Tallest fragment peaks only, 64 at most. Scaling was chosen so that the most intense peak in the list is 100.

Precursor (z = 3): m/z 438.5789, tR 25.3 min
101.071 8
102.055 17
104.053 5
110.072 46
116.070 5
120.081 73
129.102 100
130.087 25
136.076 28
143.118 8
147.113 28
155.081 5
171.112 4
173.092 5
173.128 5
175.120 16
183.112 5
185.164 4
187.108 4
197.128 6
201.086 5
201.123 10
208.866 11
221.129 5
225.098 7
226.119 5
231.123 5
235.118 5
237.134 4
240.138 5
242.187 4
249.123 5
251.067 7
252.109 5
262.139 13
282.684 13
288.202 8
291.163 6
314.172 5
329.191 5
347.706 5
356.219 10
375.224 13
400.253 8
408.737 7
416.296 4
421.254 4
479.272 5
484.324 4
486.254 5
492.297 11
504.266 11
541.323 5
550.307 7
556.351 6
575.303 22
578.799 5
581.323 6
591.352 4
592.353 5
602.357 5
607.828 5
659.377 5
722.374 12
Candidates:
  VKHNLFAELDK - very high, 99%
Modified residues: none | Formula: C60H96N16O17 | Mass error: +0.7 ppm | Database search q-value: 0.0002 | Protein: Hydroxyacyl-coenzyme A dehydrogenase, mitochondrial (pdam_00009464, A0A3M6TGA8) | Stretches of unproven order: K2-N4
Peaks accounted for:
102.055 → E immonium
110.072 → H immonium
120.081 → F immonium
129.102 → y1-H2O
130.087 → y1-NH3
147.113 → y1
240.138 → b4²⁺
262.139 → y2
314.172 → int(AEL)
375.224 → y3
479.272 → b4
486.254 → y4-H2O
504.266 → y4
575.303 → y5
592.353 → b5
607.828 → y10²⁺
722.374 → y6

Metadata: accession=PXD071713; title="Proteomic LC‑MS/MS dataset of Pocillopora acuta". In terms of species, the sample is from Pocillopora acuta. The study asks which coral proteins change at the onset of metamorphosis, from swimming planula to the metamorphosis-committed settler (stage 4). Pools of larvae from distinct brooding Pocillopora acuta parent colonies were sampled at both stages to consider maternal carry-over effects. The sample: material: whole larvae (pool of 10); time: planula larva. The digestion used trypsin. How were the spectra acquired? On Q Exactive HF, using HCD.